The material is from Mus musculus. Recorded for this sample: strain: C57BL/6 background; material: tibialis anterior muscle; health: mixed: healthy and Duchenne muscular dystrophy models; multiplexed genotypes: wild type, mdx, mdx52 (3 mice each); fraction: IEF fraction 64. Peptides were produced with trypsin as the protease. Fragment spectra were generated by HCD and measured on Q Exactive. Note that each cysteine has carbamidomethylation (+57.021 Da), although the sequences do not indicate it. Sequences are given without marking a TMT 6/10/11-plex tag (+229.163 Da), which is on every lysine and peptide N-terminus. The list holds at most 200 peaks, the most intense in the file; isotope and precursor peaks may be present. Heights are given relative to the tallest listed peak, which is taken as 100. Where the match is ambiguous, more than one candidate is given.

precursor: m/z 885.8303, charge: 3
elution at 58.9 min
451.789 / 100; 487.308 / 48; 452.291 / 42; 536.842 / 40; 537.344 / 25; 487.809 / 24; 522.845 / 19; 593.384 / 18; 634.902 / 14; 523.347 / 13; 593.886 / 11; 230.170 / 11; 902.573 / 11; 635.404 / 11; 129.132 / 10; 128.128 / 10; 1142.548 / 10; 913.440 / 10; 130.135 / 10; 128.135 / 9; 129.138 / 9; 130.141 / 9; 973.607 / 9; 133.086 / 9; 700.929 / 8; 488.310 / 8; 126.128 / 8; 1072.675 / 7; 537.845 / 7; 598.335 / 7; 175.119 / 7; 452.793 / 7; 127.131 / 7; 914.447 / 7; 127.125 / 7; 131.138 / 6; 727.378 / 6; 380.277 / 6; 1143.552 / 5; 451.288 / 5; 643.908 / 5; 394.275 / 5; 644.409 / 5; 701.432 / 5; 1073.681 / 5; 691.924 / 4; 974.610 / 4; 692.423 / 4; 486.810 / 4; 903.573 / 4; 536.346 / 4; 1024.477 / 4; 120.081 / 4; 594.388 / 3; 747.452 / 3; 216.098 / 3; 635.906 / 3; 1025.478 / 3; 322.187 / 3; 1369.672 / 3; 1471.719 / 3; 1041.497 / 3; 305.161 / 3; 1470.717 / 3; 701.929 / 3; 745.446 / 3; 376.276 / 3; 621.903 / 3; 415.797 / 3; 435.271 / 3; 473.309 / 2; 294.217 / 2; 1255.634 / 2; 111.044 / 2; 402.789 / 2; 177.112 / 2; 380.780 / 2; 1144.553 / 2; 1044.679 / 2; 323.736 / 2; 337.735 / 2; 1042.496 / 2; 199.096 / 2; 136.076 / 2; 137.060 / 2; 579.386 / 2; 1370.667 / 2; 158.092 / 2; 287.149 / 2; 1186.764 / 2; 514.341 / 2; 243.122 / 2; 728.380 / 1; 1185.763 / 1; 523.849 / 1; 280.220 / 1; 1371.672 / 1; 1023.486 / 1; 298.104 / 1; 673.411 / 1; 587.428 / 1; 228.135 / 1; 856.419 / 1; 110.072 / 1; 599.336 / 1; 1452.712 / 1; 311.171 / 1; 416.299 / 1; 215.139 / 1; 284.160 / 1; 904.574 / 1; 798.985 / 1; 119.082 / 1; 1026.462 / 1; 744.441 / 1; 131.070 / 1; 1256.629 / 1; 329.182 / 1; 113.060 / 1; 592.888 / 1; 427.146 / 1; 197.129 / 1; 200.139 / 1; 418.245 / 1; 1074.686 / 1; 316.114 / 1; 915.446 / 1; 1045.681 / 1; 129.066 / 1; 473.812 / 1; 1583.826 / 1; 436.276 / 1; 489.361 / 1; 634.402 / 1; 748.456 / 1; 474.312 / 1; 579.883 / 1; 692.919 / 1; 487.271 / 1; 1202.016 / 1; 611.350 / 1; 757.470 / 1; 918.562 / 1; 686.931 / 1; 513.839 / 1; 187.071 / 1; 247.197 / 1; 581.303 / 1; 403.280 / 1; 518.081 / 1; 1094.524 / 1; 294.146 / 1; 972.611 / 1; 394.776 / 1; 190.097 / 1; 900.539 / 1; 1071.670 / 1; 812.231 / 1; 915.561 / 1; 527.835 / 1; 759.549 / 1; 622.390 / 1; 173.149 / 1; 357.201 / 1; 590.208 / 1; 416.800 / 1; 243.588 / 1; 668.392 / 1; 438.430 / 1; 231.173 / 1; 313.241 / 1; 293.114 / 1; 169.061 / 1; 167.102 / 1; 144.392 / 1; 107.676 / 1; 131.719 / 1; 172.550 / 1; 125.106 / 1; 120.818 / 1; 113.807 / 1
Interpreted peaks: 175.119 y1 +R | 322.187 y2 +F | 435.271 y3 +L | 598.335 y4 +Y | 727.378 y5 +E | 856.419 y6 +E | 913.440 y7 +G | 1041.497 y8 +Q | 1142.548 y9 +T | 1255.634 y10 +L | 1369.672 y11 +N | 1470.717 y12 +T | 587.428 b1 +K | 294.217 b1(2+) | 337.735 b2(2+) +S | 394.275 b3(2+) +L | 902.573 b4 +D | 451.789 b4(2+) | 973.607 b5 +A | 487.308 b5(2+) | 1072.675 b6 +V | 536.842 b6(2+) | 1185.763 b7 +I | 593.384 b7(2+) | 643.908 b8(2+) +T | 700.929 b9(2+) +N | 757.470 b10(2+) +L | 900.539 b13(2+) +TQG | 158.092 y1-17 | 305.161 y2-17 | 418.245 y3-17 | 581.303 y4-17 | 1023.486 y8-18 | 1024.477 y8-17 | 1452.712 y12-18 | 527.835 b6-18(2+) | 634.902 b8-18(2+) | 691.924 b9-18(2+) | 798.985 b11-18(2+) | 759.549 a3 | 1044.679 a6 | 187.071 internal DA | 197.129 internal IT-18 | 200.139 internal NL-28 | 215.139 internal IT | 216.098 internal TN | 228.135 internal NL | 293.114 internal EY | 298.104 internal GEE-18 | 311.171 internal ITN-18 | 316.114 internal GEE | 329.182 internal ITN | 120.081 immonium F | 136.076 immonium Y | 230.170 whole tag | 126.128 tag reporter | 127.125 tag reporter | 127.131 tag reporter | 128.128 tag reporter | 128.135 tag reporter | 129.132 tag reporter | 129.138 tag reporter | 130.135 tag reporter | 130.141 tag reporter | 131.138 tag reporter | 231.173 whole tag+i | 394.776 b3(2+)+i | 436.276 y3+i | 452.291 b4(2+)+i | 452.793 b4(2+)+2i | 487.809 b5(2+)+i | 488.310 b5(2+)+2i | 537.344 b6(2+)+i | 537.845 b6(2+)+2i | 593.886 b7(2+)+i | 594.388 b7(2+)+2i | 599.336 y4+i | 635.404 b8-18(2+)+i | 635.906 b8-18(2+)+2i | 644.409 b8(2+)+i | 692.423 b9-18(2+)+i | 692.919 b9-18(2+)+2i | 701.432 b9(2+)+i | 701.929 b9(2+)+2i | 728.380 y5+i | 903.573 b4+i | 904.574 b4+2i | 914.447 y7+i | 915.446 y7+2i | 974.610 b5+i | 1025.478 y8-17+i | 1042.496 y8+i | 1045.681 a6+i | 1073.681 b6+i | 1074.686 b6+2i | 1143.552 y9+i | 1144.553 y9+2i | 1256.629 y10+i | 1370.667 y11+i | 1371.672 y11+2i | 1471.719 y12+i
Candidates:
1. KSLDAVITNLTQGEEYLFR, 99%
PTMs: only the fixed ones
Chemical formula: C114[13C]8H197N27[15N]2O36
Monoisotopic mass: 2654.4685 Da
Precursor mass error: +0.2 ppm
Matched intensity: 82%
Bonds covered: 18 of 18
Neutral mass: 2654.469 Da
Order not fixed by the main ion series: none